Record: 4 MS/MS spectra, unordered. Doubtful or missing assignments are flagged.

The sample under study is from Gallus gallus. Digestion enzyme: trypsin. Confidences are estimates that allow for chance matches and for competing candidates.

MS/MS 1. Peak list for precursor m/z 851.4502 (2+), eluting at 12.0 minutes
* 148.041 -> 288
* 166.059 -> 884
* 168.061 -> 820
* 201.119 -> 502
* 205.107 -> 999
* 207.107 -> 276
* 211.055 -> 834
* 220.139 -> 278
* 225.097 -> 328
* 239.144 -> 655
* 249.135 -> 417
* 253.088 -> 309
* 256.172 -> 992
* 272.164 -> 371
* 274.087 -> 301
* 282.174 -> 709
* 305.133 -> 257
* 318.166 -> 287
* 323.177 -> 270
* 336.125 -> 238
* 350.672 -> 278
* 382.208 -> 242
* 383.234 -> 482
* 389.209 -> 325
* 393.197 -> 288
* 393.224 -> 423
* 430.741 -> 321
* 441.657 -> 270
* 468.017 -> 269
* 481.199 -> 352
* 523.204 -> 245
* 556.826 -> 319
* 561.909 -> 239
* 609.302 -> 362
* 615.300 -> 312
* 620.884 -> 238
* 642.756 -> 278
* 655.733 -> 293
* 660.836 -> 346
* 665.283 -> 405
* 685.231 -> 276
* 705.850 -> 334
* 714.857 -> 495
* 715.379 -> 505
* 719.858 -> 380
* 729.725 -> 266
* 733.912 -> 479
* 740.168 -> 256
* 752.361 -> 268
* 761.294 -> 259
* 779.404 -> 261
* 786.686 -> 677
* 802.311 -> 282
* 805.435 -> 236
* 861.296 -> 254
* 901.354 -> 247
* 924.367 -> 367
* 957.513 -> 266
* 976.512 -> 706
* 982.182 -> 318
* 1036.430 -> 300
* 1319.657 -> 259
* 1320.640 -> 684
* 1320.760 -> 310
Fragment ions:
| m/z | ion |
|---|---|
| 239.144 | b2-NH3 |
| 256.172 | b2 |
| 383.234 | y3 |
| 393.224 | b3 |
| 481.199 | VEDH internal |
| 714.857 | y13-H2O++ |
| 719.858 | b13-H2O++ |
| 976.512 | b9 |
| 1319.657 | b12 |
Best candidate: VRHPATNTVVEDHVK
Confidence in the match: strong
Other possibilities: none
Bond coverage: 4 of 14
Observed mass: 1700.886 Da
Stretches of unproven order: V1-R2, P4-V9, V10-D12, H13-K15

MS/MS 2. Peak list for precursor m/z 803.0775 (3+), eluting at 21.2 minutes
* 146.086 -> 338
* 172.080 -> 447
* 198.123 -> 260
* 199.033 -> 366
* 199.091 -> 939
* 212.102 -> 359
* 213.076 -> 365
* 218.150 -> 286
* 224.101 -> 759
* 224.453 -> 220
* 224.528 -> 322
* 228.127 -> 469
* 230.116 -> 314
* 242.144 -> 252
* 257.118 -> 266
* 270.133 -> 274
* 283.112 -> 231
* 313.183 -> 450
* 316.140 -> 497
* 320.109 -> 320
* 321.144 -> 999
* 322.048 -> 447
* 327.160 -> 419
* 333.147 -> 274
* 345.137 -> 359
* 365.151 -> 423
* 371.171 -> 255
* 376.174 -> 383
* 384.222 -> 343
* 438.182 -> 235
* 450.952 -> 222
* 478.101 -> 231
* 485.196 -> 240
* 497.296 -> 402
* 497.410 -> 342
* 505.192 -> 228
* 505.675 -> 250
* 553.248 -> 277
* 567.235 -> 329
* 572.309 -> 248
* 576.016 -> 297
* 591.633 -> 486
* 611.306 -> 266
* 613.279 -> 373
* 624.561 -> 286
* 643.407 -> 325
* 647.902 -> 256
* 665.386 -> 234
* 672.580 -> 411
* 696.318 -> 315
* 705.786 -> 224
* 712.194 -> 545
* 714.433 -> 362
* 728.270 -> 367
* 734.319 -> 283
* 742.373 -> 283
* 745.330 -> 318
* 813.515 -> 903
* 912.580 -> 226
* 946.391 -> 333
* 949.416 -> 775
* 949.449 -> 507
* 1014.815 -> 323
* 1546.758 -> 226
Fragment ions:
| m/z | ion |
|---|---|
| 218.150 | y2 |
| 257.118 | b2 |
| 371.171 | b3 |
| 613.279 | b5-H2O |
| 643.407 | y6 |
| 714.433 | y7 |
| 728.270 | b7-NH3 |
| 745.330 | b7 |
| 813.515 | y8 |
| 912.580 | y9 |
| 946.391 | b9-NH3 |
Best candidate: QQNPYGGFASTQDTVVALQALAK
Confidence in the match: strong
Other possibilities: none
Bond coverage: 8 of 22
Observed mass: 2406.211 Da
Stretches of unproven order: P4-G7, F8-T14, L18-L21, A22-K23

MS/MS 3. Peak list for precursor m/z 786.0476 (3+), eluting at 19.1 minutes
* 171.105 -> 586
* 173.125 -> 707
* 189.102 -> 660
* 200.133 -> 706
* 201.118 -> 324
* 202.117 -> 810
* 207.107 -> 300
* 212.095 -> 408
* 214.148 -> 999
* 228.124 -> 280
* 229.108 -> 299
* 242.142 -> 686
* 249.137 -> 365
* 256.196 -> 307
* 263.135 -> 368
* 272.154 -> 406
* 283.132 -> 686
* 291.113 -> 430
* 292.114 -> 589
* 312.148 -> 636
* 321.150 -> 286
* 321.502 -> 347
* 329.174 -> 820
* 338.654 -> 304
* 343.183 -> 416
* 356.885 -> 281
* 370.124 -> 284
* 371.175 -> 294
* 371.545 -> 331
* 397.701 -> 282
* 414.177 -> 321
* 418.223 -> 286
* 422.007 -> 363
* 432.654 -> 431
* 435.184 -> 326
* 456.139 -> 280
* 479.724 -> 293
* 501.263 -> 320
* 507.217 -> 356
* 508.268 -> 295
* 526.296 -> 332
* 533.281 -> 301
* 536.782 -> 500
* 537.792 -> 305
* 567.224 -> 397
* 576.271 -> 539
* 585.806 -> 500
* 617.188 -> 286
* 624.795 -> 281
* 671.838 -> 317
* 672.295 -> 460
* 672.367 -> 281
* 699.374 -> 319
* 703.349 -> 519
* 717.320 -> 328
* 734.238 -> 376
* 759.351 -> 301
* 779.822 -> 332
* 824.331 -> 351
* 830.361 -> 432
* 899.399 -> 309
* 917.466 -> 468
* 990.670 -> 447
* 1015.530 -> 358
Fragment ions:
| m/z | ion |
|---|---|
| 501.263 | y9++ |
| 624.795 | y11++ |
Best candidate: VFLGLVAMNYC(cam)SIPVLNAC(cam)SK
Confidence in the match: weak
Other possibilities: AAVPPGPAFVAAASYRGPGNNDTR, very weak
More than one sequence is compatible with the scan.
Observed mass: 2355.121 Da

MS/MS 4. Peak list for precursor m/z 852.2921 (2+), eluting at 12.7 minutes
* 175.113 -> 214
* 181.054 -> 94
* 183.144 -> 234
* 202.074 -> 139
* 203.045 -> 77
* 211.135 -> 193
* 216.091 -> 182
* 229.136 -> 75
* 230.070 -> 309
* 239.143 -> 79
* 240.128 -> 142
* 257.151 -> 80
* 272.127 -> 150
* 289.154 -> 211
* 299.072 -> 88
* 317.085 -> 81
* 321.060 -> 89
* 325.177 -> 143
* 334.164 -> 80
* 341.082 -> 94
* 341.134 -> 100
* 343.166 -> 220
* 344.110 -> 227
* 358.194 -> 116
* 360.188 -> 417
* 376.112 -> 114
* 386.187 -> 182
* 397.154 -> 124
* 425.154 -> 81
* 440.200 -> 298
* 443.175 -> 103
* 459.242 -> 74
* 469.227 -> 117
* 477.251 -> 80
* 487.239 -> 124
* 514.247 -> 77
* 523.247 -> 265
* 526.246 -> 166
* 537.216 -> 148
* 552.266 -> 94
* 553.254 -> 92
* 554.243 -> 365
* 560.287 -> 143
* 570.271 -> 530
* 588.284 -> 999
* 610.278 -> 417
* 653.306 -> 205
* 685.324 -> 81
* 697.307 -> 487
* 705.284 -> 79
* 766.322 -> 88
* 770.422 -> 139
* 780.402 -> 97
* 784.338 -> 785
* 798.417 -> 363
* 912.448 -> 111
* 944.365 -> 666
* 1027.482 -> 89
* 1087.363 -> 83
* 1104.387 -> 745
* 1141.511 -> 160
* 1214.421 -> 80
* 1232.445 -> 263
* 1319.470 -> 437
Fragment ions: -
Best candidate: unknown
Observed mass: 1702.570 Da